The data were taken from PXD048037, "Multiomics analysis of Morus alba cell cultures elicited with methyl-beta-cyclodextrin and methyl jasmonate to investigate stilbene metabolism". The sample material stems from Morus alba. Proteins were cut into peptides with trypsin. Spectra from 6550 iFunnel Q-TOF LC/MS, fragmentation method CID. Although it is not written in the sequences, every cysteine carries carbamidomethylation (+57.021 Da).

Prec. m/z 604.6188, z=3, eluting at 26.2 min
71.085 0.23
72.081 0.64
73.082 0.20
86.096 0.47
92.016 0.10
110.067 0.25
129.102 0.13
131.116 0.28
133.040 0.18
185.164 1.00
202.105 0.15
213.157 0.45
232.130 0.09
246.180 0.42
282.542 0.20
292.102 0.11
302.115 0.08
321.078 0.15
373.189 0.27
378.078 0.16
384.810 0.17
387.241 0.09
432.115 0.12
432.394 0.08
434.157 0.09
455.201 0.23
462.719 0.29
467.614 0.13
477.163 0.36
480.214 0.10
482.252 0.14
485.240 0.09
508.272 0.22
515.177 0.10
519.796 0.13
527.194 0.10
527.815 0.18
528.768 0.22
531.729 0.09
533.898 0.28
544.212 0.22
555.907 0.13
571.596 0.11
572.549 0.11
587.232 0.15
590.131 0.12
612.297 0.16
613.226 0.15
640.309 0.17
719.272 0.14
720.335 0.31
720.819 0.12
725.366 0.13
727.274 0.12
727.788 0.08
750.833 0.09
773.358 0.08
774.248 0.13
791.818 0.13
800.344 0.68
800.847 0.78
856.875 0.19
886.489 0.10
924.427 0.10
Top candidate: VLCCGVCHTDVHQVK (strong, 90%)
Modified residues: only the fixed ones
Molecular formula: C74H122N24O23S3
Theoretical neutral mass: 1810.8277 Da
Mass error: +3.8 ppm
Intensity explained: 46%
Cleavages seen: 6 of 14
Residues the ladder does not order: G5-C7, H8-Q13, V14-K15
Peak identities: 72.081 is V immonium; 86.096 is L/I immonium; 129.102 is y1-H2O+; 185.164 is a2+; 213.157 is b2+; 246.180 is y2+; 373.189 is b3+; 482.252 is y8++; 533.898 is y13+++; 640.309 is y11++; 720.335 is y12++; 791.818 is y13-NH3++; 800.344 is y13++; 800.847 is y13++ iso1; 856.875 is y14++